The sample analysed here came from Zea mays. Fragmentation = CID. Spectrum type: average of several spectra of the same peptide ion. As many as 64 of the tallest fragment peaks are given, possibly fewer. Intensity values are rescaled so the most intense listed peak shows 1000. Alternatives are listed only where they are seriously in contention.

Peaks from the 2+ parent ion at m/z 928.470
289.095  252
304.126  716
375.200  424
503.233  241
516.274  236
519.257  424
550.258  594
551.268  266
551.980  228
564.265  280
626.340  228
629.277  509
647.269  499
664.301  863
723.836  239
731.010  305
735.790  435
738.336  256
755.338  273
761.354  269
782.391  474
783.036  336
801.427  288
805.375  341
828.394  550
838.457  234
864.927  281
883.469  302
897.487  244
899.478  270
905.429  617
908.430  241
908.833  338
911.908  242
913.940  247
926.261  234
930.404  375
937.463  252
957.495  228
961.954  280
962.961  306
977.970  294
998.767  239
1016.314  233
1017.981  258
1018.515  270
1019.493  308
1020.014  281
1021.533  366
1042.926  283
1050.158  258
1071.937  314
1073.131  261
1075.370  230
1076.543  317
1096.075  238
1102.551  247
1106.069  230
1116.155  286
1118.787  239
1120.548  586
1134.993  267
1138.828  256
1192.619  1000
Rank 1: M[+15.9949]GVVFNPEALELFVM[+15.9949]K [fairly high]
Elemental formula: C85H134N18O24S2; Theoretical neutral mass: 1854.9260 Da; Intensity explained: 24%; Order not fixed by the main ion series: M1-V3, V4-F5, E8-L10, E11-K16
Peak labels: b3 at 304.126; y3-H2O at 375.200; b5 at 550.258; b5 M+1 at 551.268; b6-NH3 at 647.269; b6 at 664.301; b7 at 761.354; y6 at 782.391; y10 at 1192.619